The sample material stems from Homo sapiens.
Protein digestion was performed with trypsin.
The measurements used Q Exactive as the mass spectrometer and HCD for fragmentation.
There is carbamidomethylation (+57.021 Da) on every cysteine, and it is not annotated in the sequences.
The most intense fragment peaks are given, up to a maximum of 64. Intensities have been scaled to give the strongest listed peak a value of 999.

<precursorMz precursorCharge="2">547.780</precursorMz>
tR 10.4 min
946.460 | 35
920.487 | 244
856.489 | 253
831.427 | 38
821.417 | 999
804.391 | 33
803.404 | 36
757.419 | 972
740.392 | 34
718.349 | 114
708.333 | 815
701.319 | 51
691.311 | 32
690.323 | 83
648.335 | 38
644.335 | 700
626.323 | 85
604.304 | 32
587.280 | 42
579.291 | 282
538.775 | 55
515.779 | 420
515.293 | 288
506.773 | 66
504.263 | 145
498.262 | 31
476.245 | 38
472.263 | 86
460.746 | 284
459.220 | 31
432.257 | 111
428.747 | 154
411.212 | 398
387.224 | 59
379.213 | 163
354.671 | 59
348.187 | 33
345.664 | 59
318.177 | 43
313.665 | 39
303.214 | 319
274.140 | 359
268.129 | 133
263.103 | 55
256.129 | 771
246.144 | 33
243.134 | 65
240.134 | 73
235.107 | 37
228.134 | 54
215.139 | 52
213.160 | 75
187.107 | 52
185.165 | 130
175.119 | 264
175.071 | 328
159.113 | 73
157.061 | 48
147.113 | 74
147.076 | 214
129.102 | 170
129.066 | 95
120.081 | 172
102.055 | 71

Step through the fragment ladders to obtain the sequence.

Neutral mass 1093.545 Da (precursor m/z 547.780, 2+).

The y series goes from the C-terminus, and its starting value is water plus a proton (19.018):
y1 175.119: +156.101 = R
y2 303.214: +128.095 = K
y3 432.257: +129.043 = E
y4 579.291: +147.034 = M(+15.99)
y5 708.333: +129.042 = E
y6 821.417: +113.084 = L/I
y7 920.487: +99.070 = V
From the final y ion to the full peptide (MH+): 174.07 = a gap consistent with S + S

For the b series, read from the N-terminus and start from a proton (1.007):
b2 175.071: +174.064 = a gap consistent with S + S
b3 274.140: +99.069 = V
b4 387.224: +113.084 = L/I

The steps fix {174.064}VLEM(+15.99)EKR, where a mass stands for residues that they leave open. Each L may be isoleucine.

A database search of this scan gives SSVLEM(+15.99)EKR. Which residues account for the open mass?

174.064 = SS (calculated 174.064)
The whole peptide comes to 1093.544 Da, against 1093.545 measured.

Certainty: 99%
Fragment assignments: y6 at 821.417; y6-CH4SO at 757.419; y5 at 708.333; b3-H2O at 256.129; y5-CH4SO at 644.335; precursor-CH4SO^2 at 515.779; y6^2 at 411.212; b3 at 274.140; b2 at 175.071; y2 at 303.214; y4-CH4SO at 515.293; y7^2 at 460.746; y4 at 579.291; y1 at 175.119; y7-CH4SO at 856.489; y7 at 920.487; a2 at 147.076; y6-CH4SO^2 at 379.213; y7-CH4SO^2 at 428.747; y8^2 at 504.263; int. VL-CO at 185.165; y3 at 432.257; y8-CH4SO^2 at 472.263; y5-H2O at 690.323; int. VL at 213.160; int. SV-CO at 159.113; imm E at 102.055; int. LE at 243.134; y5^2 at 354.671; y5-H2O^2 at 345.664; b4 at 387.224; precursor-H2O^2 at 538.775; int. SV at 187.107; int. LE-CO at 215.139; b2-H2O at 157.061; y6-H2O at 803.404; y6-NH3 at 804.391; a3 at 246.144; y5-NH3 at 691.311